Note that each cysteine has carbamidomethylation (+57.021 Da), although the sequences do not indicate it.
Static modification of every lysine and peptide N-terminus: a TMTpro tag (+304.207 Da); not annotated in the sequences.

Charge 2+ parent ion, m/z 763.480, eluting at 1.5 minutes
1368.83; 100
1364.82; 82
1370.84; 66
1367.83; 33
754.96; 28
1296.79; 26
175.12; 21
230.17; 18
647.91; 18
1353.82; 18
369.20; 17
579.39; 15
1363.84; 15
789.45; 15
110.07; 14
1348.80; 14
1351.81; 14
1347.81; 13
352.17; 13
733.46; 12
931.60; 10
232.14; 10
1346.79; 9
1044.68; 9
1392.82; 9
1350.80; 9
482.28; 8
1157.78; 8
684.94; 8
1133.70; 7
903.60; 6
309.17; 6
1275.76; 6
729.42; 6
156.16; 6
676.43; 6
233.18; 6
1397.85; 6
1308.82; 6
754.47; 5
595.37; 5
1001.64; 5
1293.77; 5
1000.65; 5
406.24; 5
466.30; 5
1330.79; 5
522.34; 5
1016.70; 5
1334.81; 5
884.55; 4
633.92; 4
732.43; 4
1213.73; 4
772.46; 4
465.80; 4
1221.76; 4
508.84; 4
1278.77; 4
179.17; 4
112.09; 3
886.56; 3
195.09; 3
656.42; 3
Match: KGHLIHGR
Est. probability: 0.99
Runners-up: none in contention
Elemental formula: C56[13C]14H118N18[15N]4O15 | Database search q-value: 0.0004 | Species: Homo sapiens | Neutral mass: 1524.945 Da | Residues the ladder does not order: none
Peak labels: immonium H 110.07; immonium R-NH3 112.09; y1+ 175.12; y2+ 232.14; y3-NH3+ 352.17; y3+ 369.20; y4+ 482.28; b5++ 579.39; y5+ 595.37; b6++ 647.91; b7++ 676.43; y6+ 732.43; parent-H2O++ 754.47; parent-NH3++ 754.96; y7+ 789.45; a3+ 903.60; b3+ 931.60; b4+ 1044.68; b5+ 1157.78; b7-NH3+ 1334.81

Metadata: The sample is from Homo sapiens. The sample: run type: fraction series; material: spinal cord tissue; extract: high-pH reversed-phase peptide fraction; fraction: 23. Proteolysis: trypsin. Instrument: Orbitrap Astral; fragmentation: HCD.